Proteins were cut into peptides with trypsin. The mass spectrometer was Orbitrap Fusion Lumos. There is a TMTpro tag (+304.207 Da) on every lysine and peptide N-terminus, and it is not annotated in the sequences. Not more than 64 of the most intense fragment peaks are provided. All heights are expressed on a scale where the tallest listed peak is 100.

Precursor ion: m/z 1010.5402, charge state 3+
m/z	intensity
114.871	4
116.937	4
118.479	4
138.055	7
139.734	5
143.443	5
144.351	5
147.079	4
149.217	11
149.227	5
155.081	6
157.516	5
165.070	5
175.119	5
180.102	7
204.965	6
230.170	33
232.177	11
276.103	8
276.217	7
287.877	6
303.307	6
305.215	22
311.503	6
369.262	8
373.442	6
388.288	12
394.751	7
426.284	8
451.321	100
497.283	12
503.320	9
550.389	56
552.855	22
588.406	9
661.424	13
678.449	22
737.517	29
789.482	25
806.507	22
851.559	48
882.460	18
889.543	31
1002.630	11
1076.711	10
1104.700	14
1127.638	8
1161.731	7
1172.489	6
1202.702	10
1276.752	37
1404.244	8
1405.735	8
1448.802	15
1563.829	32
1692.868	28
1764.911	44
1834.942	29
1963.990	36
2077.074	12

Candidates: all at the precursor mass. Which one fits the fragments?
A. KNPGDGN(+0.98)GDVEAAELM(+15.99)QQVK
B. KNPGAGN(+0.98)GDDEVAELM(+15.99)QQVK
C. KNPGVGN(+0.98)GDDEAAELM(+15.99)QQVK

Answer: C
Series b and y, matched ions: 15 for A, 13 for B and 20 for C.

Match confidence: 98%
Peak identities:
| m/z | ion |
|---|---|
| 155.081 | int(PG) |
| 276.103 | int(M(+15.99)Q) |
| 305.215 | tag ion |
| 369.262 | b1++ |
| 426.284 | b2++ |
| 451.321 | y1 |
| 503.320 | b4++ |
| 550.389 | y2 |
| 552.855 | b5++ |
| 661.424 | y3-NH3 |
| 678.449 | y3 |
| 737.517 | b1 |
| 789.482 | y4-NH3 |
| 806.507 | y4 |
| 851.559 | b2 |
| 882.460 | b12++ |
| 889.543 | y5-CH4SO |
| 1002.630 | y6-CH4SO |
| 1076.711 | a5 |
| 1104.700 | b5 |
| 1161.731 | b6 |
| 1202.702 | y8-CH4SO |
| 1276.752 | b7 |
| 1448.802 | b9 |
| 1563.829 | b10 |
| 1692.868 | b11 |
| 1834.942 | b13 |
| 1963.990 | b14 |
| 2077.074 | b15 |